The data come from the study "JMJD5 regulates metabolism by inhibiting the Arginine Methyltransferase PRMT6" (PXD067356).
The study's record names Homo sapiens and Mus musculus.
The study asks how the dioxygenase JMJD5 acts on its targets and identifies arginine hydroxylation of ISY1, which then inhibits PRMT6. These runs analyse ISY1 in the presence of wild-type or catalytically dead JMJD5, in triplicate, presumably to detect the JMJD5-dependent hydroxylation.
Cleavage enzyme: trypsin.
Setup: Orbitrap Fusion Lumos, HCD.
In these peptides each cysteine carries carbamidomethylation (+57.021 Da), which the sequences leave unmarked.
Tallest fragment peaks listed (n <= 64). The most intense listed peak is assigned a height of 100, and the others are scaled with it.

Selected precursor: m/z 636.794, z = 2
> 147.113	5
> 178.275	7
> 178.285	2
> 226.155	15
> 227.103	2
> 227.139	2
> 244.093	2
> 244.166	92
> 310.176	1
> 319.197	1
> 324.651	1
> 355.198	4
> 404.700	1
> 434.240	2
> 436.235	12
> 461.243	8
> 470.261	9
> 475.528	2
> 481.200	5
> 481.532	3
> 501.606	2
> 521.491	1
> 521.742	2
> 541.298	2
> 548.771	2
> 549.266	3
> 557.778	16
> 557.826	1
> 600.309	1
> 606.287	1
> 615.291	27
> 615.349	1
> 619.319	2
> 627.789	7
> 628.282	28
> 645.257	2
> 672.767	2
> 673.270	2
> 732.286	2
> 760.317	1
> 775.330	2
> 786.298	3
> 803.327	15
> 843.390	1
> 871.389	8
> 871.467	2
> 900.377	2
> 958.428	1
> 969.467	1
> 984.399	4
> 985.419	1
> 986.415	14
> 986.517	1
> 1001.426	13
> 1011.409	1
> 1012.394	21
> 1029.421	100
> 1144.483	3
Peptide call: [+43.0058]-DQDSRSAPEPK
Est. probability: 90%
Modifications: carbamylation on the N-terminus
Formula: C50H81N17O22
Theoretical neutral mass: 1271.5742 Da
Intensity explained: 77%
Bond coverage: 8 of 10
Residues the ladder does not order: Q2-D3, S4-R5
Fragment annotation:
> 147.113	5 y1
> 178.275	7 ?
> 178.285	2 ?
> 226.155	15 y2-H2O
> 227.103	2 internal PE
> 227.139	2 y2-NH3
> 244.093	2 internal QD
> 244.166	92 y2
> 310.176	1 ?
> 319.197	1 ?
> 324.651	1 ?
> 355.198	4 y3-H2O
> 404.700	1 ?
> 434.240	2 ?
> 436.235	12 y8 2+
> 461.243	8 ?
> 470.261	9 y4
> 475.528	2 ?
> 481.200	5 ?
> 481.532	3 ?
> 501.606	2 ?
> 521.491	1 ?
> 521.742	2 ?
> 541.298	2 y5
> 548.771	2 y10-H2O 2+
> 549.266	3 y10-NH3 2+
> 557.778	16 y10 2+
> 557.826	1 ?
> 600.309	1 ?
> 606.287	1 ?
> 615.291	27 ?
> 615.349	1 ?
> 619.319	2 ?
> 627.789	7 p-H2O 2+
> 628.282	28 p-NH3 2+
> 645.257	2 b5
> 672.767	2 ?
> 673.270	2 ?
> 732.286	2 b6
> 760.317	1 ?
> 775.330	2 a7
> 786.298	3 b7-NH3
> 803.327	15 b7
> 843.390	1 ?
> 871.389	8 ?
> 871.467	2 y8
> 900.377	2 b8
> 958.428	1 ?
> 969.467	1 y9-NH3
> 984.399	4 ?
> 985.419	1 ?
> 986.415	14 ?
> 986.517	1 ?
> 1001.426	13 a9
> 1011.409	1 b9-H2O
> 1012.394	21 b9-NH3
> 1029.421	100 b9
> 1144.483	3 ?